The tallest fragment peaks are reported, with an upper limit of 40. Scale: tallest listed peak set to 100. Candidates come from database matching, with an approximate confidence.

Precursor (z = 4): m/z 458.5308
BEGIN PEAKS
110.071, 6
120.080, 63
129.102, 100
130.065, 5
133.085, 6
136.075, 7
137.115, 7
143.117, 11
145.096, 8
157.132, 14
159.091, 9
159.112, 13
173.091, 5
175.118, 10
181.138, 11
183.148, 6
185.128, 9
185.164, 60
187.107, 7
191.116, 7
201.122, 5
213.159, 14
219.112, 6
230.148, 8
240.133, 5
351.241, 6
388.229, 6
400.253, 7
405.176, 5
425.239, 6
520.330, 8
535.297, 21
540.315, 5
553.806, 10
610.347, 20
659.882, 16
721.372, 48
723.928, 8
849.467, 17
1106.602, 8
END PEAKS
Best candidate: VIATKVLGTVKWFNVR
Assignment confidence: tentative
Not ruled out: VLATKVLGTVKWFNVR - tentative
Mass alone cannot separate the I and L versions.
Neutral mass: 1830.094 Da
Peaks accounted for, assuming the first:
m/z 175.12: y_1+
m/z 388.23: y_3+
m/z 535.30: y_4+
m/z 721.37: y_5+
m/z 849.47: y_6+
m/z 425.24: y_6++
m/z 1106.60: y_9+
m/z 553.81: y_9++
m/z 610.35: y_10++
m/z 659.88: y_11++
m/z 723.93: y_12++
m/z 540.32: y_14+++
m/z 213.16: b_2+
m/z 185.16: a_2+
m/z 145.10: internal AT-CO
m/z 157.13: internal IA-CO
m/z 173.09: internal AT
m/z 185.13: internal IA
m/z 201.12: internal TV
m/z 230.15: internal TK
m/z 400.25: internal ATKV
m/z 120.08: immonium F
m/z 159.09: immonium W

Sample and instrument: This one is from Homo sapiens. Experimental condition: material: primary proximal tubular epithelial cells; method: SILAC spike-in (heavy reference), Q Exactive. The spectra were recorded with HCD fragmentation.